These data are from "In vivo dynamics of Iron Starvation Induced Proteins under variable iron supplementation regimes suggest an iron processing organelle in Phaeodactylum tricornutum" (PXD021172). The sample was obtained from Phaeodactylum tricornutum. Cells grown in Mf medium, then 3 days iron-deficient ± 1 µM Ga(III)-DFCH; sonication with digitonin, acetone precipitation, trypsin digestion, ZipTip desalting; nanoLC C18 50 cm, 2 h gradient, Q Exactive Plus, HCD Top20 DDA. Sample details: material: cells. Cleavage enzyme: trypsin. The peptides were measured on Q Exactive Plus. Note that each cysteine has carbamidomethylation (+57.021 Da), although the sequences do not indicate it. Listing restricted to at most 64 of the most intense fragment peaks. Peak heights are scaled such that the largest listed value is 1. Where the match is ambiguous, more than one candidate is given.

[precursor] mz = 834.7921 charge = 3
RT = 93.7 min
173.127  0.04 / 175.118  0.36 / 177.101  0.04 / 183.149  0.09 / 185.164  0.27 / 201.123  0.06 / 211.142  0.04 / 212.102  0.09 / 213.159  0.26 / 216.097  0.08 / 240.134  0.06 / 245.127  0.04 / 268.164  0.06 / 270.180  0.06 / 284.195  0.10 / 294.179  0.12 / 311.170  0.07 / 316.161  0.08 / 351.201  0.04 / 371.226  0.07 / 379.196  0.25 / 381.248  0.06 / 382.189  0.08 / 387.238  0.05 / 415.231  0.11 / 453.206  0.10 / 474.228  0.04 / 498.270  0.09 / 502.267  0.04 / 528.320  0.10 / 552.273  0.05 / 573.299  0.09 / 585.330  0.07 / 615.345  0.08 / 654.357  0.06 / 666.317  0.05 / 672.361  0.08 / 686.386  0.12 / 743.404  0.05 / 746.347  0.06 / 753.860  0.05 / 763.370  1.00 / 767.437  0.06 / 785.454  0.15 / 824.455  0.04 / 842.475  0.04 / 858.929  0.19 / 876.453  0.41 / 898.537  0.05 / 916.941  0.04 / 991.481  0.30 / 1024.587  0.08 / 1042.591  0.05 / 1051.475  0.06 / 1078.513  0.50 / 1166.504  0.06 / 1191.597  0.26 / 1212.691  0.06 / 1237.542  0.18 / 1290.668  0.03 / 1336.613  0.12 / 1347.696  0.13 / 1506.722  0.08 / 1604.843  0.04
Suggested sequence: IVASPFAVLGSIGVISDIPNVYDR (99%)
Mods: none
Calculated mass: 2501.3530 Da
Error: +0.6 ppm
Intensity explained: 71%
Protein's organism: Phaeodactylum tricornutum
Observed mass: 2501.354 Da
Assigned peaks: {"internal SI-CO": 173.127, "y1+": 175.118, "internal IP-CO": 183.149, "a2+": 185.164, "internal SI": 201.123, "internal IP": 211.142, "internal PN": 212.102, "b2+": 213.159, "internal PF": 245.127, "internal VLG": 270.180, "b3+": 284.195, "internal PNV": 311.170, "b4+": 371.226, "y6++": 382.189, "internal PFAV": 415.231, "y3+": 453.206, "internal PFAVL": 528.320, "y4+": 552.273, "b6+": 615.345, "y5+": 666.317, "b7+": 686.386, "y6-NH3+": 746.347, "y6+": 763.370, "b8-H2O+": 767.437, "b8+": 785.454, "y7+": 876.453, "b9+": 898.537, "y8+": 991.481, "b11-H2O+": 1024.587, "b11+": 1042.591, "y9+": 1078.513, "y10+": 1191.597, "b13+": 1212.691, "y11+": 1290.668, "y12+": 1347.696}